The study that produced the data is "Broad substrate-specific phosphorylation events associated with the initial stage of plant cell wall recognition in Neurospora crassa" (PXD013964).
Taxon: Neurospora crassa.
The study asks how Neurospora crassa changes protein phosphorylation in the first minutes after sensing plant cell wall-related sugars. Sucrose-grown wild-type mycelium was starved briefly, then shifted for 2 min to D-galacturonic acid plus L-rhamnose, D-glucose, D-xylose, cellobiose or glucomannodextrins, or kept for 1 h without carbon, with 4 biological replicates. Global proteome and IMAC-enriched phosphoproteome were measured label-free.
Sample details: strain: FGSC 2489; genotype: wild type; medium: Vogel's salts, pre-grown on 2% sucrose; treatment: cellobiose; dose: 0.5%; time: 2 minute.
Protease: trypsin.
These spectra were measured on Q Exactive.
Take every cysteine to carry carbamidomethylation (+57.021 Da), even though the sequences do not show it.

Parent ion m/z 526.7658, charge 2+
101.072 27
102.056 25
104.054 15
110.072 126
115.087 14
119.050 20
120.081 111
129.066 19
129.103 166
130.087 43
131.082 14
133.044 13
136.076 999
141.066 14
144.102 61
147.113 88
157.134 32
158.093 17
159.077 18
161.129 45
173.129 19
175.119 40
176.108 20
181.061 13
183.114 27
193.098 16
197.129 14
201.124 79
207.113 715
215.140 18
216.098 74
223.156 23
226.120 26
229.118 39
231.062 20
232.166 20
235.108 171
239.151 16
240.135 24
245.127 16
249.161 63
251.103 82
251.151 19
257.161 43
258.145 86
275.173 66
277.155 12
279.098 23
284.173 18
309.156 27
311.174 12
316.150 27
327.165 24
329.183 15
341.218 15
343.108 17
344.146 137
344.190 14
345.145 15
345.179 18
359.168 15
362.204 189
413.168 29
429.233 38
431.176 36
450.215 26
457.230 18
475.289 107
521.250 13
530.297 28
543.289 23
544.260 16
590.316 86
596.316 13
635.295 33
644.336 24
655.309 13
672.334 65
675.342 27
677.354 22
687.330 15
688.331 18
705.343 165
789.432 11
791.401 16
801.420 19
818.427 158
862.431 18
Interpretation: AYLDDISQK [very high, 99%]
Modifications: none; Molecular formula: C46H73N11O17; Share of listed intensity explained: 71%; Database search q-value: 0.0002; Source protein: Fatty acid synthase subunit alpha (cel-1, V5IMT9); Residues: 282-290; Precursor neutral mass: 1051.517 Da; Order not shown by the fragments: A1-Y2
Matched peaks:
m/z 101.072: imm. Q
m/z 129.103: y1-H2O+
m/z 130.087: y1-NH3+
m/z 136.076: imm. Y
m/z 147.113: y1+
m/z 173.129: int(IS-CO)
m/z 183.114: int(IS-H2O)
m/z 201.124: int(IS)
m/z 207.113: a2+
m/z 216.098: int(SQ)
m/z 229.118: int(LD)
m/z 231.062: int(DD)
m/z 235.108: b2+
m/z 249.161: int(YL-CO)
m/z 257.161: y2-H2O+
m/z 258.145: y2-NH3+
m/z 275.173: y2+
m/z 277.155: int(YL)
m/z 311.174: int(ISQ-H2O)
m/z 316.150: int(DIS)
m/z 329.183: int(ISQ)
m/z 344.146: int(LDD)
m/z 344.190: y3-H2O+
m/z 345.179: y3-NH3+
m/z 362.204: y3+
m/z 431.176: int(DDIS)
m/z 457.230: int(LDDI)
m/z 475.289: y4+
m/z 590.316: y5+
m/z 687.330: y6-H2O+
m/z 705.343: y6+
m/z 818.427: y7+